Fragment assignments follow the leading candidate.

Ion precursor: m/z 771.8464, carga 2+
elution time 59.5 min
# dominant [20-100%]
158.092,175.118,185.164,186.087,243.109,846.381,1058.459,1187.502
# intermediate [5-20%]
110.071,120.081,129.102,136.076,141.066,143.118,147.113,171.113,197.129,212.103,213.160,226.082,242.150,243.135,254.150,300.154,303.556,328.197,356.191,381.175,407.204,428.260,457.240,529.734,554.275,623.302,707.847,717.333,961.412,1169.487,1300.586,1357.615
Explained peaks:
y1 175.118
y3 407.204
y4 554.275
y5 717.333
y6 846.381
y7 961.412
y8 1058.459
y8^2+ 529.734
y9 1187.502
y10 1300.586
y11 1357.615
b2 186.087
b3 243.109
b4 356.191
y9-H2O 1169.487
b3-NH3 226.082
a2 158.092
a4 328.197
internal GI-CO 143.118
internal GI 171.113
internal AGI 242.150
internal IE 243.135
internal GIE 300.154
imm. F 120.081
imm. Y 136.076
Proposed peptide: NAGIEPDEYFMTR 99%
Modifications: none; Calculated mass: 1541.6820 Da; Explained intensity: 82%; Organism: Bos taurus; Stretches of unproven order: N1-A2, M11-T12

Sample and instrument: Organism(s): Bos taurus. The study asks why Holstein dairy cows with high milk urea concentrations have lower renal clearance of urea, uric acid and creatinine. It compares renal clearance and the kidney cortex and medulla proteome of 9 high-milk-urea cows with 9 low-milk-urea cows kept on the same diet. Kidney cortex and medulla powder was lysed, separated by SDS-PAGE, and each lane cut into 10 slices for in-gel trypsin digestion. Peptides were run on EASY-nLC 1200 C18 nanoLC with a Q Exactive HF Orbitrap; slice data merged per animal. The sample: strain: German Holstein; material: kidney cortex and medulla; medium: total mixed ration, 15% crude protein. Digestion protease: trypsin. MS instrument: Q Exactive HF.